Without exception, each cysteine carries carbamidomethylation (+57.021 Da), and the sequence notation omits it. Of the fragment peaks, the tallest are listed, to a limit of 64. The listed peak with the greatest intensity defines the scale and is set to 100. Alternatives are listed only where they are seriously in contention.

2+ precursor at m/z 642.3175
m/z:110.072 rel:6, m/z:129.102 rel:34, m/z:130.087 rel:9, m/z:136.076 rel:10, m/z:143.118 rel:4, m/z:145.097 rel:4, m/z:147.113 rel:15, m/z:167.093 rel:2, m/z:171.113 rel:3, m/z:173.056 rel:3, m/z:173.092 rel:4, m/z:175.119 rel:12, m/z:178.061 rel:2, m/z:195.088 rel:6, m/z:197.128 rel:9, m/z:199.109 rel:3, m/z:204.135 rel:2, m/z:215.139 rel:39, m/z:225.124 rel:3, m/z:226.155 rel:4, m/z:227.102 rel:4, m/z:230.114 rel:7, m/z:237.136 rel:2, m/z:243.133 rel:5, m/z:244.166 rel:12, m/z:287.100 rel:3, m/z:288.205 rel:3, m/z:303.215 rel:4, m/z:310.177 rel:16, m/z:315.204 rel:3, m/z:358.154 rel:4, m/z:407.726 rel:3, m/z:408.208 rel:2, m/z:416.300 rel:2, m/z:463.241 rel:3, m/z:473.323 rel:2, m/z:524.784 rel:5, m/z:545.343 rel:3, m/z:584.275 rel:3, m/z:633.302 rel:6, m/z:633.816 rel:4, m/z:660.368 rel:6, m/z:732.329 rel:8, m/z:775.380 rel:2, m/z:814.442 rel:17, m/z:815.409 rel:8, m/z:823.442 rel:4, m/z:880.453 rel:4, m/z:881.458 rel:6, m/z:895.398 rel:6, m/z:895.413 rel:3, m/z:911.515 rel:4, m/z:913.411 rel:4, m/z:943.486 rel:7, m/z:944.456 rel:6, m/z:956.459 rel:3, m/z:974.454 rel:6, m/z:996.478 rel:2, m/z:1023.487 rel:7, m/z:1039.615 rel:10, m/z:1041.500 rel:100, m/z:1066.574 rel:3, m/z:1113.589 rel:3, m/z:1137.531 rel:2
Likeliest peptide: ELPEGRYEYK, very strong
PTMs: none
Elemental formula: C58H86N14O19
Calculated mass: 1282.6194 Da
Backbone bonds with an ion: 5 of 9
Species: Brachypodium distachyon
Neutral mass: 1282.620 Da
Fragment matches:
- y(1)-H2O, 129.102
- y(1)-NH3, 130.087
- immonium Y, 136.076
- y(1), 147.113
- int. PE-CO, 199.109
- a(2), 215.139
- b(2)-H2O, 225.124
- int. PE, 227.102
- b(2), 243.133
- y(2), 310.177
- y(6)²⁺, 408.208
- y(4)-H2O, 584.275
- prec-H2O²⁺, 633.302
- prec-NH3²⁺, 633.816
- int. PEGRYE, 732.329
- y(6), 815.409
- y(7), 944.456
- b(8)-H2O, 956.459
- b(8), 974.454
- y(8)-H2O, 1023.487
- y(8), 1041.500
- b(9), 1137.531

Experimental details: Biological source: Brachypodium distachyon. Experimental condition: material: leaf; health: healthy; extract: co-immunoprecipitation eluate, in-gel trypsin digest. Cleaved with trypsin. Analysis was carried out on Q Exactive HF. Charge deconvolution was applied to those fragments whose charge was readable.